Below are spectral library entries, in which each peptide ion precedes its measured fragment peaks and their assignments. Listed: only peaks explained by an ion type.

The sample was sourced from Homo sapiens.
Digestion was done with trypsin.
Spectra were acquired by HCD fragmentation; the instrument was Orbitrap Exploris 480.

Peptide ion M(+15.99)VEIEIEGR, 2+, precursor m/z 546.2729
219.117=999 = a(2)
232.141=180 = y(2)
247.112=141 = b(2)
312.157=183 = b(3)-CH4SO
376.153=249 = b(3)
474.266=153 = y(4)
603.314=283 = y(5)
716.398=533 = y(6)
845.435=618 = y(7)
Conf.: 0.99

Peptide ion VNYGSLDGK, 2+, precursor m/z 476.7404
129.102=850 = y(1)-H2O
130.087=201 = y(1)-NH3
136.076=992 = immonium Y
147.113=475 = y(1)
186.124=421 = a(2)
197.093=480 = b(2)-NH3
204.135=903 = y(2)
214.120=718 = b(2)
278.115=171 = internal NY
319.164=698 = y(3)
432.249=324 = y(4)
519.282=349 = y(5)
576.299=901 = y(6)
739.362=999 = y(7)
836.391=444 = y(8)-NH3
853.412=670 = y(8)
Conf.: 0.99

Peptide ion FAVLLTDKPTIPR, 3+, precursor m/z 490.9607
120.081=999 = immonium F
185.166=72 = internal VL-CO
191.119=264 = a(2)
213.161=64 = internal VL
219.113=173 = b(2)
272.173=129 = y(2)
284.201=58 = internal AVL
464.265=62 = y(8)²⁺
520.808=108 = y(9)²⁺
577.353=122 = y(10)²⁺
583.362=373 = y(5)
711.452=150 = y(6)
826.486=55 = y(7)
927.537=154 = y(8)
Conf.: 0.99